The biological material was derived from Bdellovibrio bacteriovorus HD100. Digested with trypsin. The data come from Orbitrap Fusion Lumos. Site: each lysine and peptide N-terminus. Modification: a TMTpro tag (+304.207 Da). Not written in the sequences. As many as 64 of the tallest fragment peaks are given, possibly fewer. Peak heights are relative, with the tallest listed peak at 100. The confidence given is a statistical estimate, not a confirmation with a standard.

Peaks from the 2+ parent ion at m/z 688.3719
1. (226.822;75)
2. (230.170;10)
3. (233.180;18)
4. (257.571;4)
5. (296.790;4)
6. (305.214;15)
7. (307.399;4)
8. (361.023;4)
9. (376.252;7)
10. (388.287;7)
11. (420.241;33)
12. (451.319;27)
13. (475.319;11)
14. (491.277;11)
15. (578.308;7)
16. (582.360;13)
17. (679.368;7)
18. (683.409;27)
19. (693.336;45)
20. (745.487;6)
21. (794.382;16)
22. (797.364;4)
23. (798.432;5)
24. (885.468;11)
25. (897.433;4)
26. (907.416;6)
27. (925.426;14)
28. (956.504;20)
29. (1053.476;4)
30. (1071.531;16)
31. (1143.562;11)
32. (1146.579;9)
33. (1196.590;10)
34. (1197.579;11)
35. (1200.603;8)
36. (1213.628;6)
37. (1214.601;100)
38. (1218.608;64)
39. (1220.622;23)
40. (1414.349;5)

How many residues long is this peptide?
It has 7 residues.

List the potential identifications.
1. DASDTMK [99%]

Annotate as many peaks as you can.
693.336: b4, 420.241: b1, 451.319: y1, 683.409: y3, 956.504: y6, 794.382: b5, 305.214: cleaved tag, 925.426: b6, 582.360: y2, 885.468: y5, 491.277: b2, 578.308: b3, 679.368: p-H2O^2, 907.416: b6-H2O, 798.432: y4, 897.433: a6